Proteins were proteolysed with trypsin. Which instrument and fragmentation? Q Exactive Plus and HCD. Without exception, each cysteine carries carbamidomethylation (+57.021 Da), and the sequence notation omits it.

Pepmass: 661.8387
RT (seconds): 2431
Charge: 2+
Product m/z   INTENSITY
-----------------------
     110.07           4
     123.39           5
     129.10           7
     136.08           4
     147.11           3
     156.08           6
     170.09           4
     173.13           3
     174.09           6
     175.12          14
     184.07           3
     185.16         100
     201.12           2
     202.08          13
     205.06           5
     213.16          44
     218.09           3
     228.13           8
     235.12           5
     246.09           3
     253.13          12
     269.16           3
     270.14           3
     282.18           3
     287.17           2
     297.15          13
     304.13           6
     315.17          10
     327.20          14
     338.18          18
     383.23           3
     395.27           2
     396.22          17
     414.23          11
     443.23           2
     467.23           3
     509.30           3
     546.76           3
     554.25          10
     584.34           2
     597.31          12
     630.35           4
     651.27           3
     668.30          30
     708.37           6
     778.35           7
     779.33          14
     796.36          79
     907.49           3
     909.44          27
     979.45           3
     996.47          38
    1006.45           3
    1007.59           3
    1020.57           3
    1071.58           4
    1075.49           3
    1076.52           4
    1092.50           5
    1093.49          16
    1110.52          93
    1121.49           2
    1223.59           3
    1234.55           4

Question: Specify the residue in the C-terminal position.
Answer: R (arginine).

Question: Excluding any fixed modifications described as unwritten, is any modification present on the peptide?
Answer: No reportable modification.

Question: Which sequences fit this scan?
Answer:
#1 VINSIQNSEYR 99%

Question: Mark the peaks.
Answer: {"175.12": "y1", "338.18": "y2", "467.23": "y3", "554.25": "y4", "668.30": "y5", "796.36": "y6", "909.44": "y7", "996.47": "y8", "1110.52": "y9", "1223.59": "y10", "213.16": "b2", "327.20": "b3", "414.23": "b4", "651.27": "y5-NH3", "778.35": "y6-H2O", "779.33": "y6-NH3", "979.45": "y8-NH3", "1092.50": "y9-H2O", "1093.49": "y9-NH3", "546.76": "y9-H2O++", "396.22": "b4-H2O", "509.30": "b5-H2O", "185.16": "a2", "173.13": "internal SI-CO", "174.09": "internal NS-CO", "184.07": "internal NS-H2O", "201.12": "internal SI", "202.08": "internal NS", "228.13": "internal IN", "297.15": "internal INS-H2O", "315.17": "internal INS", "443.23": "internal NSIQ", "136.08": "Imm-Y"}

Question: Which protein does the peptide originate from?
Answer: Tubulin gamma chain (AXG93_3891s1020, A0A176WLS3), residues 73 to 83.

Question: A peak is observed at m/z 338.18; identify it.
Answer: m/z 338.18 is identified as y2, representing the last 2 residues (YR), charge 1+.

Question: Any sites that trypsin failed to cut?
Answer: None.